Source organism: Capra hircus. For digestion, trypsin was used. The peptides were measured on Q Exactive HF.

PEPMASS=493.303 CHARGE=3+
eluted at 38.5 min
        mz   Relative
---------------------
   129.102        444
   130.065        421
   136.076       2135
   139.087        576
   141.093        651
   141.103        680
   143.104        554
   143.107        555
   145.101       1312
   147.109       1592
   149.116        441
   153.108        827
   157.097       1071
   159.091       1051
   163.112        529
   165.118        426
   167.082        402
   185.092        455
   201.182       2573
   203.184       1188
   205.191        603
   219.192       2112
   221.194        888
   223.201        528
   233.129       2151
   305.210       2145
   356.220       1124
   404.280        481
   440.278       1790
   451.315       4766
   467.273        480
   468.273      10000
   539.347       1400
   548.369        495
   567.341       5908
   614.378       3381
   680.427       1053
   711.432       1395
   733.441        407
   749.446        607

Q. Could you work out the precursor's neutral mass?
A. Taking the proton mass 1.00728 off the m/z and then multiplying by 3 gives 1476.887 Da.

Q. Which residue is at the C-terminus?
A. Lysine, i.e. K.

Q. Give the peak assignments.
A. 136.076 [imm. Y] | 157.097 [SP-CO internal] | 167.082 [SP-H2O internal] | 185.092 [SP internal] | 305.210 [intact tag] | 356.220 [y3^2+] | 440.278 [a1] | 451.315 [y1] | 468.273 [b1] | 539.347 [a2] | 567.341 [b2] | 614.378 [y2] | 680.427 [b3] | 711.432 [y3] | 749.446 [b4-H2O]

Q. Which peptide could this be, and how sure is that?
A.
1. [+304.2054]-YVLSPYK[+304.2054] | 90%

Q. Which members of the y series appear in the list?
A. y1, y2 and y3.

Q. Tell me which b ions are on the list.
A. b1, b2 and b3.

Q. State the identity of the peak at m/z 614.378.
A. That peak, m/z 614.378, is y2: the last 2 residues (YK), charge 1+.